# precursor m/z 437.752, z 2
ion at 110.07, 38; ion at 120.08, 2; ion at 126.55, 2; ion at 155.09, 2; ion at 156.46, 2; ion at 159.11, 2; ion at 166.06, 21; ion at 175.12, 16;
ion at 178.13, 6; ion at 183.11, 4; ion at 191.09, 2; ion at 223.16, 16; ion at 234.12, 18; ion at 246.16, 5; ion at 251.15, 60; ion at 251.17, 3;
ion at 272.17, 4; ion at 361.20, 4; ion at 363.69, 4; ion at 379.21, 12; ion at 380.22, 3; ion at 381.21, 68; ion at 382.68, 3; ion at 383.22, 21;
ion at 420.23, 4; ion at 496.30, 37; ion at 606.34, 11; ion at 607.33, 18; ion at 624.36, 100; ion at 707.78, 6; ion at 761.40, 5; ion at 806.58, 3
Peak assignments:
* 110.07 = imm. H
* 175.12 = y1
* 223.16 = a2
* 246.16 = y2
* 251.15 = b2
* 361.20 = b3-H2O
* 379.21 = b3
* 381.21 = y6++
* 383.22 = y3
* 496.30 = y4
* 607.33 = y5-NH3
* 624.36 = y5
Leading candidate: LHQLHAR
P(correct): 0.99
Other possibilities: none
Monoisotopic mass: 873.4933 Da; Share of listed intensity explained: 78%; Cleavages seen: 6 of 6; Observed mass: 873.489 Da; Residues the ladder does not order: none

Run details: The sample under study is from Homo sapiens. Fragmented by HCD.